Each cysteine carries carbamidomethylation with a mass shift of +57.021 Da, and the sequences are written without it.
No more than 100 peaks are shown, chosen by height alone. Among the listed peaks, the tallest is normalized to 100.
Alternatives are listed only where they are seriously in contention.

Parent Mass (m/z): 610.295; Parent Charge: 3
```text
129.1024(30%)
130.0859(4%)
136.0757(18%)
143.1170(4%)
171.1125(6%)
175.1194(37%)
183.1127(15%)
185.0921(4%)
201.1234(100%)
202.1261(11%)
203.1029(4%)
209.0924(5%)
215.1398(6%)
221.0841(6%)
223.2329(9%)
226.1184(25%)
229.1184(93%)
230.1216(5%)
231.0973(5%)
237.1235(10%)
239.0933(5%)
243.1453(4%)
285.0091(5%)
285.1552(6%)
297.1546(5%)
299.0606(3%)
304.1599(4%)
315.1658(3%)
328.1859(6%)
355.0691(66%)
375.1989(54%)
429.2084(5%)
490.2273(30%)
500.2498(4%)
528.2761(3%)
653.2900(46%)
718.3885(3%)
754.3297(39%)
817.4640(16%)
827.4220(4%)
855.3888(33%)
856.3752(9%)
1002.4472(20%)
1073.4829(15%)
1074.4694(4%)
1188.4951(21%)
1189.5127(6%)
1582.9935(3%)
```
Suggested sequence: VEVANKDAFTTYDAER - almost certain, 99%
Chemical formula: C79H121N21O29
Theoretical neutral mass: 1827.8639 Da
Intensity explained: 70%
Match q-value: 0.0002
Neutral mass: 1827.863 Da
Interpreted peaks: {"136.0757": "Y immonium", "143.1170": "internal VA-CO", "171.1125": "internal VA", "175.1194": "y1", "185.0921": "internal TT-H2O", "201.1234": "a2", "202.1261": "a2+i", "203.1029": "internal TT", "229.1184": "b2", "230.1216": "b2+i", "243.1453": "internal NK", "285.1552": "internal VAN", "304.1599": "y2", "315.1658": "internal KDA", "328.1859": "b3", "375.1989": "y3", "429.2084": "internal ANKD", "490.2273": "y4", "653.2900": "y5", "754.3297": "y6", "827.4220": "b8", "855.3888": "y7", "1002.4472": "y8", "1073.4829": "y9", "1188.4951": "y10"}

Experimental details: The sample originates from Verticillium dahliae JR2. Sample details: strain: JR2; material: mycelium; medium: potato dextrose medium; time: 5 days growth; extract: GFP-Trap pull-down eluate. Digestion enzyme: trypsin. The spectra were recorded on Q Exactive HF. Note that fragments of known charge are reported as if singly charged.